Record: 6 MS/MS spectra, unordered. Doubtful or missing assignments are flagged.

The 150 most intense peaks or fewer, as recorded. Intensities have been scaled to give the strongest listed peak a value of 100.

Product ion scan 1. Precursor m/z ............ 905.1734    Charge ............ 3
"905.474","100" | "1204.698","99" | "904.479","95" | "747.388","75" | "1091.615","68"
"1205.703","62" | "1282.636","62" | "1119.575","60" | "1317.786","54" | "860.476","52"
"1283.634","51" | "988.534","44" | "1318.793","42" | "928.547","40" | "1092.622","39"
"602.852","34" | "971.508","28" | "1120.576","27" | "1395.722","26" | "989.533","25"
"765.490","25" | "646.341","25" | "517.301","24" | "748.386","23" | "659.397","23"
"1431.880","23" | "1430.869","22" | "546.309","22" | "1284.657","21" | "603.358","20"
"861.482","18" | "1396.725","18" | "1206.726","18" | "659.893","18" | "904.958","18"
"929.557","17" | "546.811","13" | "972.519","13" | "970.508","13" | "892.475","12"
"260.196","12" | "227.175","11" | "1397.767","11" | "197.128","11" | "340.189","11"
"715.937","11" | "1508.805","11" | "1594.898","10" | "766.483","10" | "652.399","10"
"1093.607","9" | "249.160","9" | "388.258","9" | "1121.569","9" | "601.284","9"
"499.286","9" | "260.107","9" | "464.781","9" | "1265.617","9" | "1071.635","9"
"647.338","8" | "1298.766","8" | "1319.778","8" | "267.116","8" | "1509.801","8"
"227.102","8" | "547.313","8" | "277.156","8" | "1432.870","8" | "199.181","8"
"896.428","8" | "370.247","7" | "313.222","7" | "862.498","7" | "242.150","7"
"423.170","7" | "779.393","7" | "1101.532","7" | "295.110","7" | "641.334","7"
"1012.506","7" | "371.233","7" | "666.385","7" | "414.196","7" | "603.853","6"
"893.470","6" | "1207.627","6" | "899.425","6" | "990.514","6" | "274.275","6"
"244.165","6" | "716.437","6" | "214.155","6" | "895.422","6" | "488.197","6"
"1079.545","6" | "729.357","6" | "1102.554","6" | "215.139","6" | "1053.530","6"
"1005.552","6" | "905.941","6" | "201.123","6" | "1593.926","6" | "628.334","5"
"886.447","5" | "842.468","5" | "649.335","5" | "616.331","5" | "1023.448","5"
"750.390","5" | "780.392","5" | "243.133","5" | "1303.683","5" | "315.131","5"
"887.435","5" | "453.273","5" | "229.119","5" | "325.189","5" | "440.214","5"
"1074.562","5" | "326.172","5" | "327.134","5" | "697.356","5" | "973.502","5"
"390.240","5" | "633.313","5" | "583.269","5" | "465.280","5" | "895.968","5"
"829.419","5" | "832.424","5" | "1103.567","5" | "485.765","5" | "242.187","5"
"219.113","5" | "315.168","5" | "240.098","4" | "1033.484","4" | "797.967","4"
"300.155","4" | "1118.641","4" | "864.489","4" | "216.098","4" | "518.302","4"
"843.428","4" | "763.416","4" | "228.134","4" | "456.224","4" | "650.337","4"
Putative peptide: KALPELIYYIILYMQITEEQIK picked at isotope +1
P(correct): 0.99
Could also be: none
Taxon: Homo sapiens
Ions assigned: 197.128 = b4-NH3 2+ | 199.181 = internal LI-CO | 214.155 = internal QI-CO | 215.139 = internal IT | 227.102 = internal PE | 227.175 = internal LI | 242.150 = internal QI | 242.187 = y2-H2O | 243.133 = internal EL | 249.160 = internal IY-CO | 260.107 = internal MQ | 260.196 = y2 | 267.116 = internal YM-CO | 277.156 = internal IY | 295.110 = internal YM | 313.222 = b3 | 327.134 = internal YY | 340.189 = internal LPE | 370.247 = y3-H2O | 371.233 = y3-NH3 | 388.258 = y3 | 390.240 = internal LIY | 423.170 = internal YMQ | 453.273 = internal LPEL | 464.781 = b8 2+ | 465.280 = b8 2+ 13C | 485.765 = y8-H2O 2+ | 488.197 = internal TEEQ | 499.286 = y4-H2O | 517.301 = y4 | 518.302 = y4 13C | 546.309 = b9 2+ | 546.811 = b9 2+ 13C | 547.313 = b9 2+ 13C2 | 602.852 = b10 2+ | 603.358 = b10 2+ 13C | 616.331 = internal PELIY | 628.334 = y5-H2O | 633.313 = y10-NH3 2+ | 646.341 = y5 | 652.399 = b6 | 659.397 = b11 2+ | 659.893 = b11 2+ 13C | 715.937 = b12 2+ | 716.437 = b12 2+ 13C | 747.388 = y6 | 748.386 = y6 13C | 765.490 = b7 | 779.393 = internal PELIYY | 780.392 = internal PELIYY 13C | 842.468 = y7-H2O | 860.476 = y7 | 861.482 = y7 13C | 928.547 = b8 | 929.557 = b8 13C | 971.508 = y8-NH3 | 972.519 = y8-NH3 13C | 988.534 = y8 | 989.533 = y8 13C | 1091.615 = b9 | 1092.622 = b9 13C | 1102.554 = y9-NH3 | 1119.575 = y9 | 1120.576 = y9 13C | 1204.698 = b10 | 1205.703 = b10 13C | 1265.617 = y10-NH3 | 1282.636 = y10 | 1283.634 = y10 13C | 1317.786 = b11 | 1318.793 = b11 13C | 1395.722 = y11 | 1396.725 = y11 13C | 1430.869 = b12 | 1431.880 = b12 13C | 1508.805 = y12 | 1509.801 = y12 13C | 1593.926 = b13

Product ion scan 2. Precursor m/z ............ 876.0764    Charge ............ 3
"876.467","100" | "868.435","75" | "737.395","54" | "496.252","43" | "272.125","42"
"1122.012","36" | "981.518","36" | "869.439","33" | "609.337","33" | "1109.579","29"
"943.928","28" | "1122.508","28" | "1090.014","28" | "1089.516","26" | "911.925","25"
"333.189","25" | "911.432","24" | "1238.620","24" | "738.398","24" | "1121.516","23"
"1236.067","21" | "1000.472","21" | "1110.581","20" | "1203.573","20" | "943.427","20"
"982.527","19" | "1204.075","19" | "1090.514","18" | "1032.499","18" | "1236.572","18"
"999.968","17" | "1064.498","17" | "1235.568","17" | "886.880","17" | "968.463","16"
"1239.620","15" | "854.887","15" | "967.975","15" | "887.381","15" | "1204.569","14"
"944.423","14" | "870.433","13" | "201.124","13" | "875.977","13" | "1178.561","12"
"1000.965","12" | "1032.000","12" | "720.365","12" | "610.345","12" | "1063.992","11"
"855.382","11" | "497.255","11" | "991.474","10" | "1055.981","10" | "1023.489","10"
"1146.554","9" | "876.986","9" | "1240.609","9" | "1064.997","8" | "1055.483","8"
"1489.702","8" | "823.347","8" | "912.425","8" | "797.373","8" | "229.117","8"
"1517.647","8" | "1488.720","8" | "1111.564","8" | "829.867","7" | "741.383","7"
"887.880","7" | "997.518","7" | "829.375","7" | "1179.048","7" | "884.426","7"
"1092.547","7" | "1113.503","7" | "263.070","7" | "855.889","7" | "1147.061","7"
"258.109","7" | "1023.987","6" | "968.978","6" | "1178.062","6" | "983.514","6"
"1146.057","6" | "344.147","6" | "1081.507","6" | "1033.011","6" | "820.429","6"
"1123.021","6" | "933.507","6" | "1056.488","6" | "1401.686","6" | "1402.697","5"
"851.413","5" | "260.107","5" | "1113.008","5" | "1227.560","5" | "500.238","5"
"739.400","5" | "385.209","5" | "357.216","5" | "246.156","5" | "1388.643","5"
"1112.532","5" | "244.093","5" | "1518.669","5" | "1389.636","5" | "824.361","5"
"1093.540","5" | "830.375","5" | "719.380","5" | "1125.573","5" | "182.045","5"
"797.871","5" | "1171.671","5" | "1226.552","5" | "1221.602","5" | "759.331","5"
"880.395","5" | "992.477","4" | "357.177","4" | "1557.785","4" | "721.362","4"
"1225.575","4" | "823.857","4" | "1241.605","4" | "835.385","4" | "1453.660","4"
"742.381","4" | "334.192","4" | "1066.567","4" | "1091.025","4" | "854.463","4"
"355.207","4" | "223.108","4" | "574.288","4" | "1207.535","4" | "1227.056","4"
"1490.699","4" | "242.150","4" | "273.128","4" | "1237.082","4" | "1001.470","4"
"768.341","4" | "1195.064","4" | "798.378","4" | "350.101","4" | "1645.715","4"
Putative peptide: GVDLDQLLDM[Oxidation]SYEQLMQLYSAR with a sodium ion in place of a proton (+21.982 Da); the site is not settled
P(correct): 0.90
Could also be: none
Taxon: Homo sapiens
Ions assigned: 201.124 = internal DL-CO | 229.117 = internal DL | 242.150 = internal QL | 244.093 = internal DQ | 246.156 = y2 | 258.109 = internal EQ | 260.107 = internal MQ | 272.125 = b3 | 273.128 = b3 13C | 333.189 = y3 | 334.192 = y3 13C | 344.147 = internal DLD | 357.177 = internal LDQ | 357.216 = a4 | 385.209 = b4 | 496.252 = y4 | 497.255 = y4 13C | 500.238 = b5 | 609.337 = y5 | 610.345 = y5 13C | 719.380 = y6-H2O | 720.365 = y6-NH3 | 721.362 = y6-NH3 13C | 737.395 = y6 | 738.398 = y6 13C | 739.400 = y6 13C2 | 741.383 = b7 | 742.381 = b7 13C | 851.413 = y7-NH3 | 854.463 = b8 | 854.887 = y14-CH4SO 2+ | 855.382 = y14-CH4SO 2+ 13C | 855.889 = y14-CH4SO 2+ 13C2 | 868.435 = y7 | 869.439 = y7 13C | 886.880 = y14 2+ | 887.381 = y14 2+ 13C | 887.880 = y14 2+ 13C2 | 911.432 = y15-CH4SO 2+ | 943.427 = y15 2+ | 943.928 = y15 2+ 13C | 944.423 = y15 2+ 13C2 | 967.975 = y16-CH4SO 2+ | 981.518 = y8 | 982.527 = y8 13C | 991.474 = b9 | 992.477 = b9 13C | 999.968 = y16 2+ | 1000.472 = y16 2+ 13C | 1032.000 = y17-CH4SO 2+ | 1032.499 = y17-CH4SO 2+ 13C | 1055.483 = y17-NH3 2+ | 1055.981 = y17-NH3 2+ 13C | 1056.488 = y17-NH3 2+ 13C2 | 1063.992 = y17 2+ | 1064.498 = y17 2+ 13C | 1064.997 = y17 2+ 13C2 | 1089.516 = y18-CH4SO 2+ | 1090.014 = y18-CH4SO 2+ 13C | 1090.514 = y18-CH4SO 2+ 13C2 | 1091.025 = y18-CH4SO 2+ 13C3 | 1092.547 = y9-NH3 | 1109.579 = y9 | 1110.581 = y9 13C | 1113.008 = y18-NH3 2+ | 1113.503 = y18-NH3 2+ 13C | 1121.516 = y18 2+ | 1122.012 = y18 2+ 13C | 1122.508 = y18 2+ 13C2 | 1146.057 = y19-CH4SO 2+ | 1146.554 = y19-CH4SO 2+ 13C | 1147.061 = y19-CH4SO 2+ 13C2 | 1178.062 = y19 2+ | 1178.561 = y19 2+ 13C | 1203.573 = y20-CH4SO 2+ | 1204.075 = y20-CH4SO 2+ 13C | 1204.569 = y20-CH4SO 2+ 13C2 | 1207.535 = b11-H2O | 1221.602 = y10-NH3 | 1226.552 = y20-H2O 2+ | 1227.056 = y20-H2O 2+ 13C | 1227.560 = y20-H2O 2+ 13C2 | 1235.568 = y20 2+ | 1236.067 = y20 2+ 13C | 1236.572 = y20 2+ 13C2 | 1237.082 = y20 2+ 13C3 | 1238.620 = y10 | 1239.620 = y10 13C | 1401.686 = y11 | 1402.697 = y11 13C | 1488.720 = y12 | 1517.647 = b13 | 1645.715 = b14

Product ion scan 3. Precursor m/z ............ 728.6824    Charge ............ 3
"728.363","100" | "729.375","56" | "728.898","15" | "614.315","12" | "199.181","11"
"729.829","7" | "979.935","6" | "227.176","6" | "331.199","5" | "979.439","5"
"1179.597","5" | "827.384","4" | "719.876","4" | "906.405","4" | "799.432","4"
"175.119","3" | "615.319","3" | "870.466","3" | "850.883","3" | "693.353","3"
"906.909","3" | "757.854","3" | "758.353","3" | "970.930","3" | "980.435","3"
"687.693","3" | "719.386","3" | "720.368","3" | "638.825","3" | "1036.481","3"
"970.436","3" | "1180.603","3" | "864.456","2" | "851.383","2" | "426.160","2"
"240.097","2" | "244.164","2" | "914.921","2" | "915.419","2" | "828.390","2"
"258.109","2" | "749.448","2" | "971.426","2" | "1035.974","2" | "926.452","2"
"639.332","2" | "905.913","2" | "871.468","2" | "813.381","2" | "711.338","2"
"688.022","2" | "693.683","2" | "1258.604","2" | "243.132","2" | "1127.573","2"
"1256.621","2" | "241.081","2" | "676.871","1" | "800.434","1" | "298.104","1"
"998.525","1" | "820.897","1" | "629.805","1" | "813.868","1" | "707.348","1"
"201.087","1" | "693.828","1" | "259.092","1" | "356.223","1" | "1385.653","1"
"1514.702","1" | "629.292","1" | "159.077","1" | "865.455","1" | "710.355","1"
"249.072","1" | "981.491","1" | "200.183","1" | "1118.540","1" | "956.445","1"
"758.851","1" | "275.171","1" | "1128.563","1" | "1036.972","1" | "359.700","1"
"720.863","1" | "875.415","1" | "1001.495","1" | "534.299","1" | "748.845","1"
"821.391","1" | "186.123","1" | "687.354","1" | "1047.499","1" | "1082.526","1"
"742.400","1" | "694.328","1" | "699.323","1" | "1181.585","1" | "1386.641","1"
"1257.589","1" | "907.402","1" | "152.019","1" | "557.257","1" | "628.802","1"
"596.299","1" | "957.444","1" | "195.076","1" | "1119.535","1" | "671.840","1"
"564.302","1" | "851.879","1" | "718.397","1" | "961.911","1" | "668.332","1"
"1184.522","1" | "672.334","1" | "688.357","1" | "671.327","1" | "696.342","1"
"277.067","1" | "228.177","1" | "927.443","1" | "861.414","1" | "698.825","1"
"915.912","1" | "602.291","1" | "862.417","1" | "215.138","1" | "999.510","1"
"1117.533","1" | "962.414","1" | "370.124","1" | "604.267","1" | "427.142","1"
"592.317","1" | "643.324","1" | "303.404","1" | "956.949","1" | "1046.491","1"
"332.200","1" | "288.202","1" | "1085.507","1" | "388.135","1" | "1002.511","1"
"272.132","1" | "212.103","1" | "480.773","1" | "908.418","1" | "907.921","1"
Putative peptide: ILEQE[Carbamidomethyl]EEEEQAGKPGEPSK
P(correct): 0.85
Could also be: none
Taxon: Homo sapiens
Ions assigned: 186.123 = internal GK | 199.181 = a2 | 200.183 = a2 13C | 215.138 = internal LE-CO | 227.176 = b2 | 228.177 = b2 13C | 240.097 = internal EQ-H2O | 241.081 = internal EE-H2O | 243.132 = internal LE | 258.109 = internal EQ | 259.092 = internal EE | 331.199 = y3 | 332.200 = y3 13C | 356.223 = b3 | 370.124 = internal EEE-H2O | 388.135 = internal EEE | 557.257 = internal LEQE[Carbamidomethyl] | 596.299 = y6-H2O | 614.315 = y6 | 615.319 = y6 13C | 628.802 = y12 2+ | 742.400 = y7 | 748.845 = y14-H2O 2+ | 757.854 = y14 2+ | 758.353 = y14 2+ 13C | 758.851 = y14 2+ 13C2 | 799.432 = y8 | 800.434 = y8 13C | 850.883 = y15 2+ | 851.383 = y15 2+ 13C | 851.879 = y15 2+ 13C2 | 870.466 = y9 | 871.468 = y9 13C | 905.913 = y16-H2O 2+ | 906.405 = y16-NH3 2+ | 906.909 = y16-NH3 2+ 13C | 914.921 = y16 2+ | 915.419 = y16 2+ 13C | 970.436 = y17-H2O 2+ | 970.930 = y17-H2O 2+ 13C | 971.426 = y17-H2O 2+ 13C2 | 979.439 = y17 2+ | 979.935 = y17 2+ 13C | 980.435 = y17 2+ 13C2 | 981.491 = y10-NH3 | 998.525 = y10 | 1035.974 = y18 2+ | 1036.481 = y18 2+ 13C | 1127.573 = y11 | 1256.621 = y12 | 1385.653 = y13 | 1514.702 = y14

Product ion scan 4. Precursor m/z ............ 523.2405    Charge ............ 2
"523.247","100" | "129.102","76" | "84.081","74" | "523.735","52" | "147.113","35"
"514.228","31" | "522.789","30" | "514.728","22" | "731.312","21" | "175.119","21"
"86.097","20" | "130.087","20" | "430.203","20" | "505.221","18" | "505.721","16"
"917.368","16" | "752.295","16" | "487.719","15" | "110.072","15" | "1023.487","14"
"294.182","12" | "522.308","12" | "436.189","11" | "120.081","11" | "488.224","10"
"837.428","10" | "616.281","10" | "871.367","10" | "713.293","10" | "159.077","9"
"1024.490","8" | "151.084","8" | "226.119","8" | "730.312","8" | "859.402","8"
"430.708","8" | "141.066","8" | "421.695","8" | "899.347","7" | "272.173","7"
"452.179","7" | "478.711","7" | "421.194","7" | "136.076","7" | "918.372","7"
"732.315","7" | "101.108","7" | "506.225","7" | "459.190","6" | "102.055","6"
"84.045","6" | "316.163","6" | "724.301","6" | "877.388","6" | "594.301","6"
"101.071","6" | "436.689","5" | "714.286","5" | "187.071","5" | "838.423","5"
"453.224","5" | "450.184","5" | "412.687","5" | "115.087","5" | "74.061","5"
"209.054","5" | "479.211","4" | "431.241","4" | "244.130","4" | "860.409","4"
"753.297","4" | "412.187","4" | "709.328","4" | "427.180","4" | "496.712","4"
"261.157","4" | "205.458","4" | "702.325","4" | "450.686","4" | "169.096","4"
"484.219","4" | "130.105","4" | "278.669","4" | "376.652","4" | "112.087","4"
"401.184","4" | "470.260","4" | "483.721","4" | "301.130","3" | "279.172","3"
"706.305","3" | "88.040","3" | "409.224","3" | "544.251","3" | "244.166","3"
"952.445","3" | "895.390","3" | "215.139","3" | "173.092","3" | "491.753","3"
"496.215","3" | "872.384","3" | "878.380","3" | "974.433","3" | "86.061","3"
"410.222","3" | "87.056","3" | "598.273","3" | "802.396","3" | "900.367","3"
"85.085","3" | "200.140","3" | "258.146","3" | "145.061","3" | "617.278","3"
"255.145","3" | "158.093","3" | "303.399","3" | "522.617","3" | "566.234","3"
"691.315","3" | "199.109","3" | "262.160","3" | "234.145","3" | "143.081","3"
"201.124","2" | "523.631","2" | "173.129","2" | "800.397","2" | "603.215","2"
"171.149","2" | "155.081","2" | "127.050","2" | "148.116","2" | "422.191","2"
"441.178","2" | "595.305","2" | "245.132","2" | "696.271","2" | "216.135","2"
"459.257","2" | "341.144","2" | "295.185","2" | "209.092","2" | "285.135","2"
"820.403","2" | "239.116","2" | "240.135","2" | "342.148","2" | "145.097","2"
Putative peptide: ADKDYHFK, carrying a sodium ion in place of a proton (+21.982 Da) at an undetermined site
P(correct): 0.90
Could also be: none
Taxon: Homo sapiens
Ions assigned: 84.081 = K-NH3 immonium | 85.085 = K-NH3 immonium 13C | 88.040 = D immonium | 101.108 = K immonium | 110.072 = H immonium | 120.081 = F immonium | 129.102 = y1-H2O | 130.087 = y1-NH3 | 130.105 = y1-H2O 13C | 136.076 = Y immonium | 147.113 = y1 | 148.116 = y1 13C | 209.054 = b2 | 294.182 = y2 | 295.185 = y2 13C | 376.652 = b6 2+ | 431.241 = y3 | 441.178 = b7-H2O 2+ | 450.184 = b7 2+ | 450.686 = b7 2+ 13C | 452.179 = b4 | 478.711 = y7-H2O 2+ | 479.211 = y7-H2O 2+ 13C | 487.719 = y7 2+ | 488.224 = y7 2+ 13C | 514.228 = prec-H2O 2+ | 514.728 = prec-H2O 2+ 13C | 544.251 = internal KDYH | 594.301 = y4 | 595.305 = y4 13C | 691.315 = y5-H2O | 709.328 = y5 | 724.301 = a6 | 752.295 = b6 | 753.297 = b6 13C | 820.403 = y6-NH3 | 837.428 = y6 | 974.433 = y7

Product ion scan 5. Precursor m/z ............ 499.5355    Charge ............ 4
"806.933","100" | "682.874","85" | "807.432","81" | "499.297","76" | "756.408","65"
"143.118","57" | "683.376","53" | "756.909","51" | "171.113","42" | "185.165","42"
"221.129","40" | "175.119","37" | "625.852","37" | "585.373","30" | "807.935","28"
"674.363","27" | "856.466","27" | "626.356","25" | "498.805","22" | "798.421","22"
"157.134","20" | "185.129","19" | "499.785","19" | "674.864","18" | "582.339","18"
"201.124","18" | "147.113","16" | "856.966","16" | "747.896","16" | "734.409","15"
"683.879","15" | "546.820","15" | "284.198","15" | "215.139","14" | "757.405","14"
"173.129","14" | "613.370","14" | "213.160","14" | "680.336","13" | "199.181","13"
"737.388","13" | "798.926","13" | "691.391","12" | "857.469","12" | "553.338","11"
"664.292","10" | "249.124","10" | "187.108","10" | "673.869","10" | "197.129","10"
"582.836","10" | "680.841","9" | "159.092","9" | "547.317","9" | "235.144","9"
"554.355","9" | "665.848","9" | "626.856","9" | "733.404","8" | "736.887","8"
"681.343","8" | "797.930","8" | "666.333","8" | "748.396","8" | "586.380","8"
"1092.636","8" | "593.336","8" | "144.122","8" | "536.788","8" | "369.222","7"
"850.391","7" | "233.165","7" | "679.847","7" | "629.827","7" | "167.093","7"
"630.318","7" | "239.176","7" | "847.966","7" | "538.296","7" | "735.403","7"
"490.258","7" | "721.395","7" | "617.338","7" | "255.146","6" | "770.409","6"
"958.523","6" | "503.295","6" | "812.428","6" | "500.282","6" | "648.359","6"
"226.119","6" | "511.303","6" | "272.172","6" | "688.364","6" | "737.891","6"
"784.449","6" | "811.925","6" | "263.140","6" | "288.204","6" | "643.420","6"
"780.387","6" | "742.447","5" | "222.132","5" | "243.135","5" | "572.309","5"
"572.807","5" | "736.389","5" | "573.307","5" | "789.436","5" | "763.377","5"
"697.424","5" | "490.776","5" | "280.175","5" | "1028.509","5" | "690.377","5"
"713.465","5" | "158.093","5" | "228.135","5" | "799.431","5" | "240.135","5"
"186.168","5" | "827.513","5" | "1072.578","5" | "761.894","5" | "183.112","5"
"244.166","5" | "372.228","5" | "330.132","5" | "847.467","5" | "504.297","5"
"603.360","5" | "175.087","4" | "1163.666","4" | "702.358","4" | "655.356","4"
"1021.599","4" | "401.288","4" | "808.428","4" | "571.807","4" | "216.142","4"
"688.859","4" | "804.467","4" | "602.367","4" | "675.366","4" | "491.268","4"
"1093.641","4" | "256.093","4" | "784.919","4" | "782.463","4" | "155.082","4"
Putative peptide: VALVTFNSAAH[Carbamidomethyl]NKPSLIR
P(correct): 0.90
Could also be: none
Taxon: Homo sapiens
Ions assigned: 143.118 = a2 | 144.122 = a2 13C | 157.134 = internal AL-CO | 158.093 = y1-NH3 | 171.113 = b2 | 173.129 = internal VT-CO | 175.119 = y1 | 183.112 = internal VT-H2O | 185.129 = internal AL | 185.165 = internal LV-CO | 186.168 = internal LV-CO 13C | 201.124 = internal VT | 213.160 = internal LV | 221.129 = internal TF-CO | 222.132 = internal TF-CO 13C | 249.124 = internal TF | 284.198 = b3 | 288.204 = y2 | 401.288 = y3 | 511.303 = y8 2+ | 538.296 = y14 3+ | 546.820 = y9 2+ | 547.317 = y9 2+ 13C | 582.339 = y10 2+ | 582.836 = y10 2+ 13C | 585.373 = y5 | 586.380 = y5 13C | 613.370 = b6-H2O | 617.338 = y11-NH3 2+ | 625.852 = y11 2+ | 626.356 = y11 2+ 13C | 626.856 = y11 2+ 13C2 | 673.869 = y12-H2O 2+ | 674.363 = y12-NH3 2+ | 674.864 = y12-NH3 2+ 13C | 675.366 = y12-NH3 2+ 13C2 | 682.874 = y12 2+ | 683.376 = y12 2+ 13C | 683.879 = y12 2+ 13C2 | 713.465 = y6 | 747.896 = y13-NH3 2+ | 748.396 = y13-NH3 2+ 13C | 756.408 = y13 2+ | 756.909 = y13 2+ 13C | 757.405 = y13 2+ 13C2 | 797.930 = b15 2+ | 798.421 = y14-NH3 2+ | 798.926 = y14-NH3 2+ 13C | 799.431 = y14-NH3 2+ 13C2 | 806.933 = y14 2+ | 807.432 = y14 2+ 13C | 807.935 = y14 2+ 13C2 | 827.513 = y7 | 847.467 = y15-H2O 2+ | 847.966 = y15-NH3 2+ | 856.466 = y15 2+ | 856.966 = y15 2+ 13C | 857.469 = y15 2+ 13C2 | 1021.599 = y8 | 1092.636 = y9 | 1093.641 = y9 13C | 1163.666 = y10

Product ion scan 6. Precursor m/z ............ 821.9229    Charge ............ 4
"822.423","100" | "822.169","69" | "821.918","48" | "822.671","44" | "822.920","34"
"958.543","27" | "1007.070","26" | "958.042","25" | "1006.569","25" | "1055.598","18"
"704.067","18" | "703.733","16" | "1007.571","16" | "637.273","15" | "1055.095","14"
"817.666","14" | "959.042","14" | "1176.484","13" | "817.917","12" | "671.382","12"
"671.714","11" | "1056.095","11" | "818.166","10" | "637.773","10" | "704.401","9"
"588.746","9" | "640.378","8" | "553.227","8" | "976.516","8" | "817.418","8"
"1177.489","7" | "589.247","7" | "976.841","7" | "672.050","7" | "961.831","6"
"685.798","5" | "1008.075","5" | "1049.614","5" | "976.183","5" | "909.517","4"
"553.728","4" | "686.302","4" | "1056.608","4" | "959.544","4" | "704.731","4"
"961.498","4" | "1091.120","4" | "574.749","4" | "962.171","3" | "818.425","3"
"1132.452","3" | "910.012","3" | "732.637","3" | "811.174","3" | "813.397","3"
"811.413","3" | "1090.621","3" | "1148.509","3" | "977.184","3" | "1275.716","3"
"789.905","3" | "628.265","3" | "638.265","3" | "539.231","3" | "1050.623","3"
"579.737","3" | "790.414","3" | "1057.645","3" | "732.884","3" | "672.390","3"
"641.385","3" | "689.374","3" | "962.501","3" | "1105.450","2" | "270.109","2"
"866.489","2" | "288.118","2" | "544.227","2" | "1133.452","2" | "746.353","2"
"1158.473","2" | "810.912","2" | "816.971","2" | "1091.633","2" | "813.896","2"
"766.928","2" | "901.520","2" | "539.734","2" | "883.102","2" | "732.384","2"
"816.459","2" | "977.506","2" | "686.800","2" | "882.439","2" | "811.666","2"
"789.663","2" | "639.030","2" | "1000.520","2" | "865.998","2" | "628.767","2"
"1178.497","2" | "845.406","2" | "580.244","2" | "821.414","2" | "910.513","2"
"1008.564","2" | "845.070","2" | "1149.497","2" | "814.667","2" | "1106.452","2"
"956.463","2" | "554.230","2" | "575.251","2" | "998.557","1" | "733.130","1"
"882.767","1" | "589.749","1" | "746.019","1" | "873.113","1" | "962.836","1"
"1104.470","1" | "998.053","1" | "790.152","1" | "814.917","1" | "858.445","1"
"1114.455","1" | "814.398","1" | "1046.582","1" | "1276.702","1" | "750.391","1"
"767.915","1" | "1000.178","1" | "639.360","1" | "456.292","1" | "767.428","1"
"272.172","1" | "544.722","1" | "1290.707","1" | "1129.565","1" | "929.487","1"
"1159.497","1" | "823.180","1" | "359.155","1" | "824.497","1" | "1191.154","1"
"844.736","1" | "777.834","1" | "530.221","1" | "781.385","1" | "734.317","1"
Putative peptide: unknown

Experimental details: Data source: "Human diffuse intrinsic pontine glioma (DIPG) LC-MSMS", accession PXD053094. The sample under study is from Homo sapiens. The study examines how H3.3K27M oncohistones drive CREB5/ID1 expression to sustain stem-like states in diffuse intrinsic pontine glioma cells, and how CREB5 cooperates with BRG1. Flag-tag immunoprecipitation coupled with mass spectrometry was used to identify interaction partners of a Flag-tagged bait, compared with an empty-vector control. Conditions of this sample: material: anti-Flag immunoprecipitate from whole-cell lysate; extract: Flag affinity pull-down, SDS-PAGE gel bands. Cleavage enzyme: trypsin. The measurements used Q Exactive HF as the mass spectrometer and HCD for fragmentation.